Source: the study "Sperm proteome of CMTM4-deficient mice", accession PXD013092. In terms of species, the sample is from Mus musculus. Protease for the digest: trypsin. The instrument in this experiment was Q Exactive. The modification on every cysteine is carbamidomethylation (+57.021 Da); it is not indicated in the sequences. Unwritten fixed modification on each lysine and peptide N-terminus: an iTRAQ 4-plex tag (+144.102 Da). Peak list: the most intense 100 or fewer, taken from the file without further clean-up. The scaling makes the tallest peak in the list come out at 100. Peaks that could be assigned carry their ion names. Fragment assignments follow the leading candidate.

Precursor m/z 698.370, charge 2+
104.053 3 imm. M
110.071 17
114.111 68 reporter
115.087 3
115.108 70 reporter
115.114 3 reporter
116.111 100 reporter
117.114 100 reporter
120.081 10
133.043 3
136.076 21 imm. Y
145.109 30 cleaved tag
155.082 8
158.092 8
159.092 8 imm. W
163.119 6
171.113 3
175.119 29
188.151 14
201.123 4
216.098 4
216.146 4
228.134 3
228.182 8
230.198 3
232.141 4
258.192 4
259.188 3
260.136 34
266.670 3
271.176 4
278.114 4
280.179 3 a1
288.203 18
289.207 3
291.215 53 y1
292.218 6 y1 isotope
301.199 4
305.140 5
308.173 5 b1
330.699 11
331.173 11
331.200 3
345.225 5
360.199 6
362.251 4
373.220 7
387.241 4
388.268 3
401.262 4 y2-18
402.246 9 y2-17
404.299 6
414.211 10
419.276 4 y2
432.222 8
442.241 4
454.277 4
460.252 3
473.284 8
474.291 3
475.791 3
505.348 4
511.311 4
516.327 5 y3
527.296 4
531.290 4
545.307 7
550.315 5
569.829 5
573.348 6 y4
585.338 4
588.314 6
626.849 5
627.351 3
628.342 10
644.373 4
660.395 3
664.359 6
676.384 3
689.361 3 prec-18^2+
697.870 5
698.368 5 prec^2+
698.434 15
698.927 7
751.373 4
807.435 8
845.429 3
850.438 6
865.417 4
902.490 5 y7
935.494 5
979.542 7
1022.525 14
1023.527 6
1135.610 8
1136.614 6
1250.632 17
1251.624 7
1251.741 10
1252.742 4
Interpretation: YWPTMGPQK
Match confidence: 95%
Alternatives: none
Formula: C60[13C]6H98N14[15N]2O15S
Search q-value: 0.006
Source protein: Beta-galactosidase (Glb1, P23780)
Protein's organism: Mus musculus
Order not fixed by the main ion series: P3-M5
Likely co-fragmented peptide: DISQYNLEIR (2+), giving y1 175.119, y2 288.203, b2 373.220, b3 460.252, b4 588.314, y5 644.373, b5 751.373, y6 807.435, b6 865.417, y7 935.494, y8 1022.525, y9 1135.610